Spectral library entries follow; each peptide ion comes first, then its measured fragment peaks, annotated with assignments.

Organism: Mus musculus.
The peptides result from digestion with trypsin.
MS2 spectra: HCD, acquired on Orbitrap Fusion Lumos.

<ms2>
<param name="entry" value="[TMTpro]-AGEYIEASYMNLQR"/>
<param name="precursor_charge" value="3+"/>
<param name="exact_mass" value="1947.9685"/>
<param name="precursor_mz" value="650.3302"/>
<mz_values>102.055 104.107 110.071 120.081 136.076 158.092 173.092 175.119 178.259 183.077 184.073 187.144 210.025 213.087 215.139 219.134 223.108 230.171 243.134 246.091 249.160 251.103 252.098 269.125 270.110 286.152 303.178 305.215 323.225 338.186 348.256 363.194 376.251 388.289 398.167 399.236 409.154 416.262 419.737 426.227 433.275 451.319 484.258 513.278 522.357 530.305 534.321 561.314 562.316 566.349 578.314 583.327 591.256 593.397 596.301 614.308 632.320 644.318 660.385 661.345 689.358 697.384 723.441 724.378 725.380 731.420 737.346 795.425 802.444 803.445 807.388 810.474 815.077 824.410 830.485 838.464 851.443 852.448 893.432 894.419 902.513 911.441 919.484 920.488 922.518 923.519 950.510 951.517 964.468 967.508 982.479 1038.545 1064.604 1087.593 1093.512 1107.567 1111.521 1145.048 1202.621 1224.605</mz_values>
<intensity_values>75 169 25 32 423 20 23 142 96 26 320 22 47 17 65 41 52 39 57 27 25 17 23 18 58 37 48 40 39 19 21 28 58 28 40 19 19 57 36 20 39 61 32 43 27 163 47 23 587 30 50 17 27 23 20 47 100 20 30 293 31 144 17 63 1000 67 17 20 45 69 22 39 18 223 30 255 66 87 30 24 30 323 19 30 18 21 62 78 26 89 272 17 24 34 68 75 269 17 40 21</intensity_values>
<annotation>"imm. E" "" "" "" "imm. Y" "y1-NH3" "" "y1" "" "" "" "" "" "" "internal IE-CO" "" "internal SY-CO" "" "internal IE" "internal MN" "" "internal SY" "" "" "" "y2-NH3" "y2" "intact tag" "" "" "a1" "" "b1" "" "" "y3-NH3" "internal YMN" "y3" "" "" "b2" "" "" "y4-NH3" "" "y4" "a3" "" "b3" "" "" "" "" "" "" "" "" "" "" "y5" "" "a4" "" "" "b4" "" "" "" "" "" "y6-NH3" "a5" "" "y6" "" "b5" "" "" "y7-H2O" "y7-NH3" "" "y7" "" "" "" "" "" "" "y8-H2O" "b6" "y8" "b7" "" "" "y9-H2O" "b8-H2O" "y9" "" "" "y10"</annotation>
</ms2>
Match confidence: 0.99

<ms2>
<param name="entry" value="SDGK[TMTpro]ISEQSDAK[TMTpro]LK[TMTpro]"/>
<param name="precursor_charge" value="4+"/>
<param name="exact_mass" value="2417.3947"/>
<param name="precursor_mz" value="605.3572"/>
<mz_values>101.071 157.060 175.072 175.118 178.053 178.258 189.087 194.648 199.071 201.123 203.066 210.025 217.082 230.171 240.098 259.104 260.088 305.215 323.225 332.702 337.693 345.140 346.699 353.706 388.288 389.243 394.236 405.315 423.259 425.238 445.732 446.758 451.320 462.336 490.332 492.281 498.857 506.277 533.874 534.375 548.375 564.405 577.366 591.889 603.416 633.352 634.904 635.406 664.395 674.380 681.910 690.429 690.922 692.390 699.434 706.407 718.441 746.438 754.101 754.951 761.412 763.452 763.955 777.479 798.465 805.473 806.971 807.473 810.435 819.490 829.446 829.946 864.015 874.491 890.448 892.508 907.605 909.608 912.626 1011.556 1021.548 1024.525 1027.657 1049.558 1052.588 1053.584 1054.571 1055.580 1109.663 1111.680 1114.688 1221.694 1222.708 1239.737 1242.751 1368.781 1453.794 1455.807 1457.806 1458.818</mz_values>
<intensity_values>63 62 107 85 61 222 65 130 46 77 296 151 120 175 54 61 224 498 52 57 42 59 187 40 1000 97 49 96 53 40 48 43 516 95 325 84 234 63 62 500 45 355 46 378 131 42 122 831 106 61 43 159 306 929 415 48 46 58 44 87 54 69 376 74 94 187 102 778 40 46 78 134 80 38 40 65 38 45 64 101 41 48 41 127 90 128 98 136 53 89 90 49 60 72 40 42 63 100 39 73</intensity_values>
<annotation>"imm. Q" "" "a2" "" "" "" "internal SE-CO" "" "internal SE-H2O" "internal IS" "b2" "" "internal SE" "" "" "" "b3" "intact tag" "" "" "b4-H2O^2+" "internal SEQ" "b4^2+" "" "" "" "b5-H2O^2+" "" "" "" "" "b6^2+" "y1" "internal GK[TMTpro]-CO" "internal GK[TMTpro]" "" "y3^2+" "" "" "y4^2+" "" "y2" "" "y5^2+" "internal GK[TMTpro]I" "" "" "y6^2+" "a4" "b4-H2O" "" "y7-H2O^2+" "y7-NH3^2+" "b4" "y7^2+" "internal SDAK[TMTpro]" "internal DGK[TMTpro]I" "" "" "y8-H2O^2+" "" "" "y8^2+" "a5" "y9-H2O^2+" "b5" "" "y9^2+" "" "" "" "" "y10^2+" "b6-H2O" "" "b6" "" "" "" "" "b7" "" "" "" "" "" "" "" "" "" "" "" "" "" "" "" "" "" "" ""</annotation>
</ms2>
Match confidence: 0.99

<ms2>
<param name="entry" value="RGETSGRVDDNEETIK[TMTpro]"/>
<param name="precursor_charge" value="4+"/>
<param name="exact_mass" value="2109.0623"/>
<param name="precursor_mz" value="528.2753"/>
<mz_values>102.055 110.071 157.108 166.053 167.081 169.133 178.264 185.092 187.144 195.076 213.087 215.138 230.170 241.082 281.080 282.706 295.714 305.215 343.173 372.691 378.133 380.132 388.288 430.738 434.294 440.198 444.219 450.317 451.320 461.303 471.226 479.739 488.251 501.260 504.551 506.837 510.555 516.230 519.825 532.587 536.760 537.253 545.765 548.336 564.405 571.762 580.276 585.269 585.763 594.218 594.274 635.793 636.286 644.798 649.787 650.285 650.387 658.795 665.452 677.380 678.382 700.806 709.319 714.805 723.317 727.347 737.825 742.320 742.826 750.836 751.334 751.830 756.323 759.843 764.836 773.842 794.493 855.547 857.548 858.546 900.553 901.548 1056.480</mz_values>
<intensity_values>118 12 12 29 18 11 36 12 88 15 52 13 39 21 25 34 11 75 28 36 82 16 73 25 13 12 20 29 1000 20 25 159 12 20 16 100 14 28 45 14 17 332 35 10 235 18 29 16 48 11 346 11 28 247 31 52 17 461 147 52 73 31 158 33 354 19 11 10 25 23 33 85 27 99 282 111 14 10 16 22 12 17 12</intensity_values>
<annotation>"imm. E" "" "" "" "" "" "" "" "internal TI-CO" "" "" "internal TI" "" "" "" "y2^2+" "" "intact tag" "b3" "b7^2+" "" "" "" "" "y1-NH3" "" "b4" "" "y1" "" "b9-NH3^2+" "b9^2+" "" "" "" "" "" "b14^3+" "" "" "" "b10^2+" "" "" "y2" "" "" "b11-H2O^2+" "b11-NH3^2+" "" "b11^2+" "" "" "" "b12-H2O^2+" "b12-NH3^2+" "" "b12^2+" "y3" "" "" "" "" "b13-NH3^2+" "b13^2+" "b7-NH3" "" "" "" "" "" "" "" "" "b14-H2O^2+" "b14^2+" "y4" "" "" "" "" "" "b10-NH3"</annotation>
</ms2>
Match confidence: 0.99

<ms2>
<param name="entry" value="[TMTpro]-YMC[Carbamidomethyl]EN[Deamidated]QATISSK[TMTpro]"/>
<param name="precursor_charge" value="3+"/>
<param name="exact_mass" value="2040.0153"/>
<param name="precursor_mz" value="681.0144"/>
<mz_values>101.071 102.055 110.071 120.081 136.062 136.076 175.120 178.255 178.264 179.082 185.075 187.144 199.072 201.106 210.026 213.070 216.098 217.083 227.067 229.102 230.171 232.177 244.093 245.078 257.096 279.154 283.141 290.081 305.215 334.674 355.126 380.179 381.141 388.288 392.719 399.195 405.109 420.243 444.701 451.321 459.753 468.279 472.734 495.268 502.214 533.168 538.353 538.789 548.217 549.280 557.301 564.405 565.368 589.311 589.365 592.329 594.305 599.320 601.761 603.310 607.376 625.386 636.402 637.821 646.825 663.368 668.344 673.335 677.490 678.443 731.356 734.401 738.471 738.886 740.444 748.529 751.429 759.350 791.422 835.560 839.517 860.400 876.517 879.397 888.394 893.538 918.495 941.018 943.029 1003.420 1007.517 1131.474 1200.635 1201.626 1202.517 1202.650 1203.639 1205.640 1206.649 1285.551</mz_values>
<intensity_values>44 50 32 72 34 81 53 48 111 57 51 92 57 53 62 33 63 34 39 132 129 50 85 35 150 39 44 39 111 39 34 49 54 107 54 60 97 41 44 1000 151 268 39 32 40 36 312 33 43 35 63 412 59 48 43 33 39 442 99 116 36 708 42 90 174 58 80 84 94 83 42 79 178 57 45 38 47 302 91 35 117 33 70 35 279 203 47 57 54 312 36 92 74 117 35 59 72 112 145 101</intensity_values>
<annotation>"imm. Q" "imm. E" "" "" "" "imm. Y" "" "" "" "" "" "" "" "" "" "" "internal N[Deamidated]Q-CO" "internal EN[Deamidated]-CO" "internal EN[Deamidated]-H2O" "" "" "" "internal N[Deamidated]Q" "internal EN[Deamidated]" "" "" "" "internal C[Carbamidomethyl]E" "intact tag" "" "" "" "" "" "" "" "internal C[Carbamidomethyl]EN[Deamidated]" "" "" "y1" "" "b1" "" "" "" "internal C[Carbamidomethyl]EN[Deamidated]Q" "y2" "" "" "" "" "" "" "" "" "" "" "b2" "" "" "y3-H2O" "y3" "" "" "" "" "" "" "" "" "a3" "" "y4" "" "" "" "" "b3" "" "" "y5" "a4" "" "" "b4" "" "" "" "" "b5" "" "b6" "" "" "b7" "" "" "" "" "b8-H2O"</annotation>
</ms2>
Match confidence: 0.99